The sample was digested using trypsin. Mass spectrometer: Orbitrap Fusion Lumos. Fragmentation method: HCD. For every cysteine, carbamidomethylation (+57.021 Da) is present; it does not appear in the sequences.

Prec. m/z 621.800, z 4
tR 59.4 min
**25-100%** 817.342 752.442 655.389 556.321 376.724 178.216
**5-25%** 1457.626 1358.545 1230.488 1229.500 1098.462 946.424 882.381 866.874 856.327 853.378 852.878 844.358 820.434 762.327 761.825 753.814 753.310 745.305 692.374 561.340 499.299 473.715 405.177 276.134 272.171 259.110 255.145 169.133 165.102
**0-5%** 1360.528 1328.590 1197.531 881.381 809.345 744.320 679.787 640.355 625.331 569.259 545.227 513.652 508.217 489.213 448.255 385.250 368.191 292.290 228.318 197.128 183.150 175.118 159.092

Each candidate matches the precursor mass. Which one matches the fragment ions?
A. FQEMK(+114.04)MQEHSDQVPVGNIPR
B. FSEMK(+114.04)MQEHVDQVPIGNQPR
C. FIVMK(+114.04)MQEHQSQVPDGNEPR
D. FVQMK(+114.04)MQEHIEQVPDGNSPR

Option A, FQEMK(+114.04)MQEHSDQVPVGNIPR. Matching b and y ions: 13 for A, 2 for B, 2 for C and 2 for D.

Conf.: firm, 99%
Marked peaks:
175.12  y1 +R
272.17  y2 +P
499.30  y4 +NI
556.32  y5 +G
655.39  y6 +V
752.44  y7 +P
376.72  y7 2+
276.13  b2 +FQ
405.18  b3 +E
753.31  b11 2+
817.34  b12 2+ +Q
545.23  b12 3+
866.87  b13 2+ +V
255.15  y2-NH3
259.11  b2-NH3
169.13  internal VP-CO
197.13  internal VP
368.19  internal PVGN
753.81  b11 2+ iso1